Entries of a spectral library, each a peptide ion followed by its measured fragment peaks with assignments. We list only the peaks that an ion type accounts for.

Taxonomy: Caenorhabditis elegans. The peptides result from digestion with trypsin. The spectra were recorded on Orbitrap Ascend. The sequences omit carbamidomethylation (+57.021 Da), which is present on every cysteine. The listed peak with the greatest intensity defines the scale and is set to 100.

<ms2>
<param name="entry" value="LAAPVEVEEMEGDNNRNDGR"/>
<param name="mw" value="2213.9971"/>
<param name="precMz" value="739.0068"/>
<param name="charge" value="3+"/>
<mz_values>1051.462 1015.945 980.426 972.416 971.917 931.900 882.365 873.362 845.399 817.844 768.311 703.788 677.632 653.953 639.266 509.225 425.239 423.202 326.171 256.166 232.141 197.128 185.128 175.119 169.133 169.097 157.133 141.102</mz_values>
<intensity_values>19 38 100 7 5 29 65 9 5 30 29 11 41 81 9 8 5 6 12 12 27 14 45 11 24 4 23 4</intensity_values>
<ion>"y19^2+" "y18^2+" "y17^2+" "y17-NH3^2+ 13C" "y17-NH3^2+" "y16^2+" "y15^2+" "y15-H2O^2+" "y7" "y14^2+" "y13^2+" "y12^2+" "y18^3+" "y17^3+" "y11^2+" "y9^2+" "internal PVEV" "y7^2+" "internal PVE" "b3" "y2" "internal PV" "b2" "y1" "internal PV-CO" "internal AP" "a2" "internal AP-CO"</ion>
</ms2>
Probability correct: 0.99

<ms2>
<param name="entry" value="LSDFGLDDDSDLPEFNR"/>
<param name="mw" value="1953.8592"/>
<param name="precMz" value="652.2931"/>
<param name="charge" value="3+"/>
<mz_values>1293.554 1180.464 1162.453 977.467 890.436 863.377 775.411 748.348 662.325 645.302 633.325 615.314 605.328 565.273 520.241 502.227 436.230 388.209 346.088 331.666 320.124 316.150 298.139 289.162 231.061 227.102 203.066 201.123 199.108 175.119 120.081</mz_values>
<intensity_values>2 24 4 3 5 2 7 4 100 3 7 2 2 14 5 2 14 2 3 37 2 4 2 3 2 5 2 3 4 6 6</intensity_values>
<ion>"b12" "b11" "b11-H2O" "y8" "y7" "b8" "y6" "b7" "y5" "y5-NH3" "b6" "b6-H2O" "a6" "y4" "b5" "b5-H2O" "y3" "y6^2+" "internal DDD" "y5^2+" "internal DFG" "b3" "b3-H2O" "y2" "internal DD" "internal PE" "internal SD" "b2" "internal PE-CO" "y1" "imm. F"</ion>
</ms2>
Probability correct: 0.99

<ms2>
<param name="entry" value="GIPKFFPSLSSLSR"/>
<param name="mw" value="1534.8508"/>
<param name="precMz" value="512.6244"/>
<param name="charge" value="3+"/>
<mz_values>1140.605 1122.593 993.537 987.562 874.483 856.471 846.468 828.457 749.415 731.406 704.377 690.398 683.380 674.375 662.384 634.853 549.299 543.330 531.287 520.292 506.621 462.267 455.923 423.738 375.235 373.224 275.153 262.151 245.125 226.155 201.123 175.119 173.128 171.113 143.118 120.081</mz_values>
<intensity_values>17 5 9 4 17 20 26 8 18 3 17 20 41 16 22 3 100 4 5 17 3 33 4 6 14 10 3 10 4 16 4 9 4 9 75 9</intensity_values>
<ion>"y10" "y10-H2O" "y9" "b9" "b8" "b8-H2O" "y8" "y8-H2O" "y7" "y7-H2O" "internal PKFFPS" "b6" "y12^2+" "y12-H2O^2+" "y6" "y11^2+" "y5" "b5" "y5-H2O" "internal PKFF" "precursor-H2O^3+" "y4" "y12^3+" "y8^2+" "y3" "internal PKF" "y5^2+" "y2" "y2-NH3" "internal PK" "internal SL" "y1" "internal SL-CO" "b2" "a2" "imm. F"</ion>
</ms2>
Probability correct: 0.99

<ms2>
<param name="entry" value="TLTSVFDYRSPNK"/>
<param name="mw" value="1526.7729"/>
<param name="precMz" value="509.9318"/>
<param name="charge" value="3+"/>
<mz_values>1125.574 1026.500 1009.480 879.432 862.407 764.404 746.374 714.370 713.871 657.328 648.815 648.323 606.804 563.287 513.754 503.929 382.706 358.209 215.139 189.087 187.144 187.108 161.092 159.113 147.113 130.086 129.102 120.081</mz_values>
<intensity_values>2 15 3 8 3 10 2 3 3 100 8 5 22 12 10 12 17 2 16 4 78 3 2 4 4 3 5 3</intensity_values>
<ion>"y9" "y8" "y8-NH3" "y7" "y7-NH3" "y6" "b7-H2O" "y12^2+ 13C" "y12^2+" "y11^2+" "y11-NH3^2+" "y11-H2O^2+" "y10^2+" "y9^2+" "y8^2+" "precursor-H2O^3+" "y6^2+" "y3" "b2" "internal TS" "a2" "internal SV" "internal TS-CO" "internal SV-CO" "y1" "y1-NH3" "y1-H2O" "imm. F"</ion>
</ms2>
Probability correct: 0.99

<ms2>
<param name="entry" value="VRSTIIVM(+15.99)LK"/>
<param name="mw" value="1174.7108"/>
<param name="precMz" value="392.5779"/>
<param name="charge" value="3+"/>
<mz_values>670.424 619.385 557.341 555.387 539.331 529.345 506.301 444.256 442.303 426.246 416.262 407.232 360.195 343.234 310.195 260.197 256.174 247.111 242.186 239.152 215.139 213.160 197.129 187.144 185.164 147.113 130.086 129.102 86.096 84.081</mz_values>
<intensity_values>8 49 78 28 4 34 70 81 31 13 15 26 14 11 6 17 8 9 4 9 14 4 5 70 7 16 7 21 100 46</intensity_values>
<ion>"b6" "y5" "b5" "y5-CH4SO" "b5-H2O" "a5" "y4" "b4" "y4-CH4SO" "b4-H2O" "a4" "y3" "internal IVM(+15.99)" "y3-CH4SO" "y5^2+" "y2" "b2" "internal VM(+15.99)" "y2-H2O" "b2-NH3" "internal TI" "internal IV" "internal TI-H2O" "internal TI-CO" "internal IV-CO" "y1" "y1-NH3" "y1-H2O" "imm. L/I" "imm. K-NH3"</ion>
</ms2>
Probability correct: 0.99

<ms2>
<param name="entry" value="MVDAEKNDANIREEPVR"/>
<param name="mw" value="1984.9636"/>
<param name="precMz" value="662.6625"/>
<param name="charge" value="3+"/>
<mz_values>927.968 903.387 878.435 869.924 869.433 820.922 808.373 785.403 776.896 720.882 656.989 656.835 656.660 648.321 629.328 618.981 599.812 585.960 547.617 546.222 542.300 500.282 417.181 371.241 346.143 316.114 231.116 203.121 187.071 186.088 175.119 158.092</mz_values>
<intensity_values>15 7 100 13 4 31 5 31 4 40 9 27 4 3 3 16 6 40 11 3 38 4 5 11 14 3 14 59 3 3 23 7</intensity_values>
<ion>"y16^2+" "b8" "y15^2+" "y15-NH3^2+" "y15-H2O^2+" "y14^2+" "b14^2+" "y13^2+" "y13-NH3^2+" "y12^2+" "precursor-NH3^3+" "y11^2+" "precursor-H2O^3+" "y11-NH3^2+" "y5" "y16^3+" "y10^2+" "y15^3+" "y14^3+" "b5" "y9^2+" "y4" "b4" "y3" "b3" "internal DAE" "b2" "a2" "internal DA" "internal AN" "y1" "y1-NH3"</ion>
</ms2>
Probability correct: 0.99